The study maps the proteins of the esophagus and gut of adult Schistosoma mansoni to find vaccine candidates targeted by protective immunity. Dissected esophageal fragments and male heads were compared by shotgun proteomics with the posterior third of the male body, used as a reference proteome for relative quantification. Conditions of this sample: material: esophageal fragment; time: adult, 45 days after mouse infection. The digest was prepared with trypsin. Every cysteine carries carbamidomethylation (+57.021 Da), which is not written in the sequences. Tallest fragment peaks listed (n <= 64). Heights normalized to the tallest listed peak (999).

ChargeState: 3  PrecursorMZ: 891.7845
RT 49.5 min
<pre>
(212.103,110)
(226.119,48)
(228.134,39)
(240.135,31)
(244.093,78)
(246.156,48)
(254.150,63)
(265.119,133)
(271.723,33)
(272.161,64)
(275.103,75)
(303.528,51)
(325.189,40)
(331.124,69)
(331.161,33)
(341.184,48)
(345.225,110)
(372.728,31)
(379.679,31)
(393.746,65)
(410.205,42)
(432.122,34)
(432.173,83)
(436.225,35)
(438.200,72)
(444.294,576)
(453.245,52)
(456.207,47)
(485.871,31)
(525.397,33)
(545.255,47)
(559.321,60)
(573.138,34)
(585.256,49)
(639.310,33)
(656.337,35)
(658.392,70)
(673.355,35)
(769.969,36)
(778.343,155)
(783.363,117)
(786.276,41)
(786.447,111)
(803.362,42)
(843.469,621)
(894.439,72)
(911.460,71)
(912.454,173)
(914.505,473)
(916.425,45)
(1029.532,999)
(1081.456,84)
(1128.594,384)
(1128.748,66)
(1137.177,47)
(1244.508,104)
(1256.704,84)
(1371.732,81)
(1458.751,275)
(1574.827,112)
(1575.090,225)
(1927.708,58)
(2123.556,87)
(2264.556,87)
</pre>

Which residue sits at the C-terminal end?
Arginine, written R.

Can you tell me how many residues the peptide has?
Number of residues: 27.

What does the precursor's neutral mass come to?
First m/z − 1.00728, then × 3: 2672.332 Da.

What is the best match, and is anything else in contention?
GLTSNEIEQGSVSDKVDAGGAVDVGLR
Estimated probability: 0.99

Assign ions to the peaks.
y3 at 345.225, y4 at 444.294, y5 at 559.321, y6 at 658.392, y8 at 786.447, y9 at 843.469, y10 at 914.505, y11 at 1029.532, y12 at 1128.594, y13 at 1256.704, y14 at 1371.732, y15 at 1458.751, b3 at 272.161, b3-H2O at 254.150, b4-H2O at 341.184, b5-NH3 at 456.207, b6-NH3 at 585.256, int GAV at 228.134, int NE at 244.093, int SNE at 331.124, int SDK at 331.161, int TSNE at 432.173